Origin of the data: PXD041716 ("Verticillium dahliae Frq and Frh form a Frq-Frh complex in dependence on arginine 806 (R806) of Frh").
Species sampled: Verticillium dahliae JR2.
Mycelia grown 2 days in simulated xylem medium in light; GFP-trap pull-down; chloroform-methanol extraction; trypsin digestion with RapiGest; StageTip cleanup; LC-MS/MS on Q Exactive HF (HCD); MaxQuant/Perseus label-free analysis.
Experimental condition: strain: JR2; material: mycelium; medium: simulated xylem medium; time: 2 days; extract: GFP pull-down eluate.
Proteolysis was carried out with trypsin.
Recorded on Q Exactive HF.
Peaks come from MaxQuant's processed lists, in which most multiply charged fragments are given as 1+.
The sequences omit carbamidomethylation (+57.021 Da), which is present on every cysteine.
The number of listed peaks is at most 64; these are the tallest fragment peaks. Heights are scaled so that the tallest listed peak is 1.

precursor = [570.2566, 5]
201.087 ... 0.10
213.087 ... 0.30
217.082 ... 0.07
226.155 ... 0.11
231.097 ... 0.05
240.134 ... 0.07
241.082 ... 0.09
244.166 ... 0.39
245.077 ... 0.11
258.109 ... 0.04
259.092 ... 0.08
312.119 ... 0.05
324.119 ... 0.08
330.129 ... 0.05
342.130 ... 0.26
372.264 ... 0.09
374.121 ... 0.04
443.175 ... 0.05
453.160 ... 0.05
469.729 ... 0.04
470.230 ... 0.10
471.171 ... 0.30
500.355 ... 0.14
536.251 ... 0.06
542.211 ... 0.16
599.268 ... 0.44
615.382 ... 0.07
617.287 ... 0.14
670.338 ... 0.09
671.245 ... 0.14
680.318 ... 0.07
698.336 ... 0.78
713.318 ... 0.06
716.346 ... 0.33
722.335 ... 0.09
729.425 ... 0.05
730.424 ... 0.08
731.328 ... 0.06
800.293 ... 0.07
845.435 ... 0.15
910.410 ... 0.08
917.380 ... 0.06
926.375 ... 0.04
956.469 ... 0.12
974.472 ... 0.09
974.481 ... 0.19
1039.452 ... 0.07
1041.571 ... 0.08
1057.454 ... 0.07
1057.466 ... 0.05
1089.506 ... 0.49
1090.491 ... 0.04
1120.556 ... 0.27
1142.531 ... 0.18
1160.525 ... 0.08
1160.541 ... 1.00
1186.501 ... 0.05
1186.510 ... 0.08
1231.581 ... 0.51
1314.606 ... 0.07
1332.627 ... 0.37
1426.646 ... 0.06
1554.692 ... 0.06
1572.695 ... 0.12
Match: ETEKEVPDEEAEETAADEDDDKKPK
Estimated probability: 0.99
Mods: none
Molecular formula: C116H183N29O54
Theoretical neutral mass: 2846.2465 Da
Explained intensity: 80%
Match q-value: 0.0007
Order not fixed by the main ion series: E1-T2, E3-V6, P7-E9, A11-E13, P24-K25
Annotated peaks: {"1160.541": "y10", "698.336": "b6-H2O", "1231.581": "y11", "1089.506": "y9", "599.268": "b5-H2O", "244.166": "y2", "1332.627": "y12", "716.346": "b6", "471.171": "int PDEE", "213.087": "b2-H2O", "342.130": "b3-H2O", "974.481": "y8", "1142.531": "y10-H2O", "542.211": "int PDEEA", "845.435": "y7", "500.355": "y4", "956.469": "y8-H2O", "1572.695": "y14-H2O", "245.077": "int DE", "226.155": "y2-H2O", "201.087": "int EA", "372.264": "y3", "722.335": "y13-H2O^2+", "241.082": "int EE-H2O", "259.092": "int EE", "910.410": "b8-H2O", "1186.510": "b10", "1039.452": "b9-H2O", "615.382": "y5", "1057.454": "y19-H2O^2+", "1314.606": "y12-H2O", "217.082": "int DE-CO", "536.251": "y9-H2O^2+", "330.129": "int EEA", "231.097": "b2", "312.119": "int EEA-H2O", "1057.466": "b9", "258.109": "int AAD", "374.121": "int DEE"}